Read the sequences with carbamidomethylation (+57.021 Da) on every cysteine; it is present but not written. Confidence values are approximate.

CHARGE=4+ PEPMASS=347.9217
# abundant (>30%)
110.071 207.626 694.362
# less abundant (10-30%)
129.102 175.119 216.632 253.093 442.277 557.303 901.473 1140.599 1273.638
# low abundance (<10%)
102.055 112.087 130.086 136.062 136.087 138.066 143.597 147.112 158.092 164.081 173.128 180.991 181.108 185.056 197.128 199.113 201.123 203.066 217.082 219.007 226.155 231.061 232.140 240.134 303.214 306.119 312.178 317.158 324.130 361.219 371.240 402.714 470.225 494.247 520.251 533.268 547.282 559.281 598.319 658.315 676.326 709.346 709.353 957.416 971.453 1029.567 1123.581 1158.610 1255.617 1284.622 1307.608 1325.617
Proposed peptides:
1. DDEKPKEDEKR [0.99]
Modifications: none
Matched intensity: 36%
Precursor neutral mass: 1387.658 Da
Residues whose order the peaks leave open: none
Fragment matches:
102.055 → imm(E)
112.087 → imm(R-NH3)
143.597 → y2-NH3²⁺
158.092 → y1-NH3
175.119 → y1
203.066 → a2
207.626 → y3-H2O²⁺
216.632 → y3²⁺
231.061 → b2
303.214 → y2
402.714 → y6²⁺
470.225 → int. DEKP
547.282 → y4
658.315 → y5-H2O
676.326 → y5
901.473 → y7
957.416 → b8
1029.567 → y8
1140.599 → y9-H2O
1158.610 → y9
1255.617 → y10-H2O
1273.638 → y10

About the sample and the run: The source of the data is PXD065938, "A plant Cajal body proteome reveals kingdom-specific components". organism=Nicotiana benthamiana. Experimental condition: material: leaf nuclear fractions and isolated Cajal bodies; extract: fluorescence-activated sorted nuclei and particles, crosslink reversed; method: label-free, Orbitrap Exploris 480, top20 HCD; pooled peak list. Proteolysis: trypsin. The peak lists were processed by MaxQuant, which moves fragments of known charge to their 1+ m/z.